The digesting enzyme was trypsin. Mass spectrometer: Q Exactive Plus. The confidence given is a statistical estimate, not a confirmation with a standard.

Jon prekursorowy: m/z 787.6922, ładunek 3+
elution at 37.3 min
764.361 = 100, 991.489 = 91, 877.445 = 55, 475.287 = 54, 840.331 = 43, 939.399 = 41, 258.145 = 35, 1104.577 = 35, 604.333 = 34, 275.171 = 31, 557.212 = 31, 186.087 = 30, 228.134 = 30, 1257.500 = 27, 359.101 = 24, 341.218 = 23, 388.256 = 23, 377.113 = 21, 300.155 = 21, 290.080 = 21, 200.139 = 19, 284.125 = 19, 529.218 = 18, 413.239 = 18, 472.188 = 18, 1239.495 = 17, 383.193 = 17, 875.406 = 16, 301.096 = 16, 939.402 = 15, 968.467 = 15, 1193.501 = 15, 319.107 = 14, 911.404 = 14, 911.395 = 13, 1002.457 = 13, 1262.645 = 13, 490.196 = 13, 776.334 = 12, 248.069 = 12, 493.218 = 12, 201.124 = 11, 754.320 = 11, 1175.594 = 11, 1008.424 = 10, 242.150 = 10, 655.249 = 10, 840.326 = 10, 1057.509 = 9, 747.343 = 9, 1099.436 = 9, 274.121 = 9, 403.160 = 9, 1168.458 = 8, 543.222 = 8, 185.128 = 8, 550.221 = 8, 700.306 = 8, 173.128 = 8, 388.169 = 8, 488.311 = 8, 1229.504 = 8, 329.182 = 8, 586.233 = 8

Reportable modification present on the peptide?
Yes, as follows: oxidation on M3, carbamidomethylation on C10 and carbamidomethylation on C16.

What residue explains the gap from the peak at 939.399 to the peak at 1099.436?
That is a gap of 160.037, so it matches cysteine (C) with carbamidomethylation (residue mass 160.031).

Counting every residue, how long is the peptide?
Residue count: 21.

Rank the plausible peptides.
GQM[+15.9949]SHPGEVC[+57.0215]SALNLC[+57.0215]ESLQK
Conf.: 0.99

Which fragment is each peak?
int(SL-CO) 173.128, int(AL) 185.128, b2 186.087, int(LN-CO) 200.139, int(SL) 201.124, int(LN) 228.134, int(LQ) 242.150, int(C[+57.0215]S) 248.069, y2-NH3 258.145, int(LC[+57.0215]) 274.121, y2 275.171, int(PGE) 284.125, int(C[+57.0215]E) 290.080, int(C[+57.0215]SA-H2O) 301.096, int(C[+57.0215]SA) 319.107, int(SLQ) 329.182, int(LNL) 341.218, int(C[+57.0215]ES-H2O) 359.101, int(C[+57.0215]ES) 377.113, int(PGEV) 383.193, y3 388.256, y4 475.287, int(LC[+57.0215]ES) 490.196, b5-CH4SO 493.218, a5 529.218, int(PGEVC[+57.0215]) 543.222, b10(2+) 550.221, b5 557.212, y5 604.333, y6 764.361, b8-CH4SO 776.334, b8 840.331, b9-CH4SO 875.406, y7 877.445, a9 911.404, b9 939.399, y8 991.489, b10 1099.436, y9 1104.577, b11-H2O 1168.458, b12-CH4SO 1193.501, a12 1229.504, b12-H2O 1239.495, b12 1257.500, y11 1262.645

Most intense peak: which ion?
The peak at m/z 764.361 is the ion y6, which here means the last 6 residues (CESLQK), charge 1+.

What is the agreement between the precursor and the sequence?
The expected m/z is 787.6926, making the error -0.5 ppm.